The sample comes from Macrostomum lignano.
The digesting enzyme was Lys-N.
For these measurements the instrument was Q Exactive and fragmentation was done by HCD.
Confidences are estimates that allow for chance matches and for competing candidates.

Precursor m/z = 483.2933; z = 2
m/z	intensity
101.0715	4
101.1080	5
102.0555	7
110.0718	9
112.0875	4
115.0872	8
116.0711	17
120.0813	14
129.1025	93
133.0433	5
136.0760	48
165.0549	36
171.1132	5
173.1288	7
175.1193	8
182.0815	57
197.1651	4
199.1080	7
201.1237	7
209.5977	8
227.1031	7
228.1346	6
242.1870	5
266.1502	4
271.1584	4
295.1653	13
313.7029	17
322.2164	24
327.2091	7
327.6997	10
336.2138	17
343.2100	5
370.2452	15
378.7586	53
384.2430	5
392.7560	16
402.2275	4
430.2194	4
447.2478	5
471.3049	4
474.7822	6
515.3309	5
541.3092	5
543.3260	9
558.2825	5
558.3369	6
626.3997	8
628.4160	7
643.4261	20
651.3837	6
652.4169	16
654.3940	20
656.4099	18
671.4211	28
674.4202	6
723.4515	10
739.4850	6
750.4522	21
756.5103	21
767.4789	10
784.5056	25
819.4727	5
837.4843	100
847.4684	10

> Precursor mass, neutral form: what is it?
964.572 Da, obtained as 2 × (m/z − 1.00728).

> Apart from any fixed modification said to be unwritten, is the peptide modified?
Negative.

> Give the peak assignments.
182.0815 (y1); 295.1653 (y2); 651.3837 (y5); 750.4522 (y6); 837.4843 (y7); 471.3049 (b4); 558.3369 (b5); 671.4211 (b6); 336.2138 (b6 2+); 784.5056 (b7); 392.7560 (b7 2+); 819.4727 (y7-H2O); 199.1080 (b2-NH3); 541.3092 (b5-NH3); 271.1584 (b5-NH3 2+); 654.3940 (b6-NH3); 327.2091 (b6-H2O 2+); 327.6997 (b6-NH3 2+); 767.4789 (b7-NH3); 384.2430 (b7-NH3 2+); 101.1080 (a1); 643.4261 (a6); 756.5103 (a7); 474.7822 (precursor-NH3 2+); 173.1288 (internal-SL-CO); 201.1237 (internal-SL); 343.2100 (internal-SVR); 112.0875 (imm R-NH3); 136.0760 (imm Y)

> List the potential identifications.
KSVRSLLY
Chance of being right: 0.99

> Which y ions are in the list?
y1, y2, y5, y6 and y7.